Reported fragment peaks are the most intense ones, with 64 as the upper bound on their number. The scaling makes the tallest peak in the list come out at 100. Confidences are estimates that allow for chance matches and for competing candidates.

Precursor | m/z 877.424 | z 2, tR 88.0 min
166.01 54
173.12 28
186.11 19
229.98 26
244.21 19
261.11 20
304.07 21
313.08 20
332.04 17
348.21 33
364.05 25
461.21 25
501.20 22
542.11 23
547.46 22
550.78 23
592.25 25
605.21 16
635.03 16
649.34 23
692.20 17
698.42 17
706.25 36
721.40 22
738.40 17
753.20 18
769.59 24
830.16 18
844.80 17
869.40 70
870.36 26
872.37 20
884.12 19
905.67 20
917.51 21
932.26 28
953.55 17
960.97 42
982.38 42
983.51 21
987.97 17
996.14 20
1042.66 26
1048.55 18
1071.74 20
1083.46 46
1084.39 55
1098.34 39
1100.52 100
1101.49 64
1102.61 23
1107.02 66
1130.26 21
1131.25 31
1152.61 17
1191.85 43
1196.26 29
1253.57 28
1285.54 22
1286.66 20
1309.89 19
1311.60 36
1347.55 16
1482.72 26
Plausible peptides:
1. GDVGN[+0.9840]GGLTLYNMLSNK [0.80]
Measured neutral mass: 1752.833 Da
Fragment annotation: {"261.11": "y2", "348.21": "y3", "461.21": "y4", "592.25": "y5", "706.25": "y6", "869.40": "y7", "982.38": "y8", "1083.46": "y9", "1253.57": "y11", "1482.72": "y14", "173.12": "b2", "501.20": "b6", "1048.55": "b11", "244.21": "a3 or y2-NH3", "870.36": "y7 iso1", "983.51": "y8 iso1"}

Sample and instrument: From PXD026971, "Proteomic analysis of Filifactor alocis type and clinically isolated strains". Sample from Filifactor alocis. Recorded for this sample: material: cells; medium: fastidious anaerobe agar; time: 3 days; extract: tryptic digest (PreOmics iST). Digestion protease: trypsin. Instrument: Orbitrap Fusion, HCD. Expect fragment mass errors of up to 0.5 m/z.